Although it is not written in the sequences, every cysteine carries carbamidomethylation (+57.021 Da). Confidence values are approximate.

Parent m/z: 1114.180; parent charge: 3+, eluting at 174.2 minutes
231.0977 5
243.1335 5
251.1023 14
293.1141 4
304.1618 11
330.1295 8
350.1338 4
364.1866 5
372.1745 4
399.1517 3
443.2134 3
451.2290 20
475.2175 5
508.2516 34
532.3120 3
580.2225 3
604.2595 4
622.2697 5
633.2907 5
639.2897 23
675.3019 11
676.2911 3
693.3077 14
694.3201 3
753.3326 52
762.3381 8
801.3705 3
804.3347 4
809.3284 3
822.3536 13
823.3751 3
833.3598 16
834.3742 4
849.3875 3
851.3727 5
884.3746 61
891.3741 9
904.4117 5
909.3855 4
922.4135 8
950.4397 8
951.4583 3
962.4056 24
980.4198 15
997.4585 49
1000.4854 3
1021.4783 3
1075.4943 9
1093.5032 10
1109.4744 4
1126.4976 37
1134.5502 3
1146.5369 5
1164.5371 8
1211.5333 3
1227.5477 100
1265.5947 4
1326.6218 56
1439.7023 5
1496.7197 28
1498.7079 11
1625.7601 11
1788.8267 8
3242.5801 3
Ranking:
1. SYIEEAESALATGTEYEGLVTEIMNMGFER | confident, 99%
Elemental formula: C144H222N34O53S2 | Calculated mass: 3339.5163 Da | Backbone bonds with an ion: 24 of 29 | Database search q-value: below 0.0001 | Protein: UV excision repair protein RAD23 (NEMVEDRAFT_v1g246958, A7SRL4) | Taxon: Nematostella vectensis | Residues the ladder does not order: S1-Y2, G13-E15, E29-R30
Identified fragments:
internal TE 231.10
internal IE 243.13
b2 251.10
internal EY 293.11
y2 304.16
internal EEA 330.13
internal YEG 350.13
b3 364.19
internal IEE 372.17
internal IEEA 443.21
y3 451.23
b4-H2O 475.22
y4 508.25
b5-H2O 604.26
b5 622.27
y5 639.29
b6-H2O 675.30
b6 693.31
y6 753.33
b7-H2O 804.33
b7 822.35
y7 884.37
b8-H2O 891.37
b8 909.39
y16-H2O^2+ 950.44
b9-H2O 962.41
b9 980.42
y8 997.46
b10-H2O 1075.49
b10 1093.50
y9-NH3 1109.47
y9 1126.50
b11-H2O 1146.54
b11 1164.54
y10 1227.55
b12 1265.59
y11 1326.62
y12 1439.70
y13 1496.72
y14 1625.76
y15 1788.83

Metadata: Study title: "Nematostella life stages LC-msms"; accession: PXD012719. The sample material stems from Nematostella vectensis. Protease for the digest: trypsin. Mass spectrometer: Q Exactive. Fragmentation method: HCD.